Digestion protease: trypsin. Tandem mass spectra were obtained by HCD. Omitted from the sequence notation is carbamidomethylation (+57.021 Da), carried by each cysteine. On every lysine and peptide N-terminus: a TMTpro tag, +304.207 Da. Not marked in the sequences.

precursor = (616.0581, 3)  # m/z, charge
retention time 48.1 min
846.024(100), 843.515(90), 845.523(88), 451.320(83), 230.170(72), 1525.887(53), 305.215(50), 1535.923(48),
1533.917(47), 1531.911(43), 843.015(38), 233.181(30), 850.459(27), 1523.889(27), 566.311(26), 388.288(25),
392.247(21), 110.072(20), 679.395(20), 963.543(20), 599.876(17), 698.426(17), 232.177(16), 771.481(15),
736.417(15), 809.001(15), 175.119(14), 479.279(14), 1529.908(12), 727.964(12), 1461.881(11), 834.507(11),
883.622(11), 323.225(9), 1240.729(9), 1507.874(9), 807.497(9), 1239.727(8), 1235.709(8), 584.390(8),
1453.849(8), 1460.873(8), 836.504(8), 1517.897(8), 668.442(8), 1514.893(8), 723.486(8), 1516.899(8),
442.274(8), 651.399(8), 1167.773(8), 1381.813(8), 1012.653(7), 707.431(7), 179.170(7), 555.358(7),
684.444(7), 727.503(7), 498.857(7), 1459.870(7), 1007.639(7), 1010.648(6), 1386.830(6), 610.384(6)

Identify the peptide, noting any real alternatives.
1. SSSLGNLKK, probability 99%

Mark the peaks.
451.320 y1 | 305.215 intact tag | 850.459 b6 | 566.311 b3 | 392.247 b1 | 679.395 b4 | 963.543 b7 | 698.426 b8²⁺ | 736.417 b5 | 479.279 b2 | 727.964 y8²⁺ | 883.622 y2 | 584.390 y5²⁺ | 651.399 a4 | 1167.773 y5 | 684.444 y7²⁺ | 498.857 y3²⁺ | 610.384 prec-NH3³⁺

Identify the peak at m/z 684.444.
m/z 684.444, ion y7²⁺, the last 7 residues (SLGNLKK), charge 2+.